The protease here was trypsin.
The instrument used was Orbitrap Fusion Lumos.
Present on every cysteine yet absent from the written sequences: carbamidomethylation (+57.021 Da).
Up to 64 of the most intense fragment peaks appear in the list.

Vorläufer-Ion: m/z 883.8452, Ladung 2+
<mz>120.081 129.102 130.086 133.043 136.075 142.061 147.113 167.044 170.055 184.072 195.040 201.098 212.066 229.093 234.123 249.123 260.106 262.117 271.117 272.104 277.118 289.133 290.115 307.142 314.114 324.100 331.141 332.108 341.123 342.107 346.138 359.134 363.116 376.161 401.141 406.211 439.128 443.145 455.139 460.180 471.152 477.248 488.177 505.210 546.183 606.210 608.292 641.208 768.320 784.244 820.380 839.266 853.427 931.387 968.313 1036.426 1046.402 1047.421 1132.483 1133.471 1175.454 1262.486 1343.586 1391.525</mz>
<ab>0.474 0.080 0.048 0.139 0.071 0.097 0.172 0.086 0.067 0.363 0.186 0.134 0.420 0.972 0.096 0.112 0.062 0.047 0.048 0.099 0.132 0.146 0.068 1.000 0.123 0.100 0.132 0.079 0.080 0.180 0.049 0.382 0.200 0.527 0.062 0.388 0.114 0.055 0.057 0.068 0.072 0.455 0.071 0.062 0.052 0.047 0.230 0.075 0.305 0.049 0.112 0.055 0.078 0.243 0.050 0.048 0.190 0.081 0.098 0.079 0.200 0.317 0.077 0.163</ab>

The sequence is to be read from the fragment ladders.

The precursor, m/z 883.8452 with charge state 2+, has neutral mass 1765.676 Da.

The y-ion series, read from the C-terminus, with a start of 19.018 (water plus a proton):
y1 147.113: +128.095 = K
y2 307.142: +160.029 = C(+57.02)
y3 406.211: +99.069 = V
y4 477.248: +71.037 = A
y5 608.292: +131.044 = M
y6 768.320: +160.028 = C(+57.02)
y7 931.387: +163.067 = Y
y8 1046.402: +115.015 = D
y9 1175.454: +129.052 = E
y10 1262.486: +87.032 = S
y11 1391.525: +129.039 = E
End of the y ladder to MH+: 375.16 = a stretch of undetermined residues

b series, read from the N-terminus, starting from a proton (1.007):
b2 229.093: +228.086 = a mass that would fit M + P, or N + N
b3 376.161: +147.068 = F
b4 505.210: +129.049 = E

That gives [228.086 Da]FESEDYCMAVCK; these steps do not settle the rest.

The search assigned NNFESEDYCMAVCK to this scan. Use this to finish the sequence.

228.086: NN, 228.086 by calculation
Peptide mass: 1765.675 Da (calculated).

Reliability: 99%
Ions assigned: {"120.081": "Imm-F", "129.102": "y1-H2O", "130.086": "y1-NH3", "133.043": "Imm-C(cam)", "136.075": "Imm-Y", "147.113": "y1", "201.098": "a2", "212.066": "b2-NH3", "229.093": "b2", "234.123": "internal-NF-CO", "249.123": "internal-FE-CO", "260.106": "internal-VC", "262.117": "internal-NF", "277.118": "internal-FE", "289.133": "y2-H2O", "290.115": "y2-NH3", "307.142": "y2", "324.100": "internal-YC", "331.141": "internal-AVC", "332.108": "internal-SED", "359.134": "b3-NH3", "363.116": "internal-CMA", "376.161": "b3", "406.211": "y3", "439.128": "internal-DYC", "455.139": "internal-YCM", "477.248": "y4", "488.177": "b4-NH3", "505.210": "b4", "608.292": "y5", "768.320": "y6", "931.387": "y7", "1046.402": "y8", "1175.454": "y9", "1262.486": "y10", "1391.525": "y11"}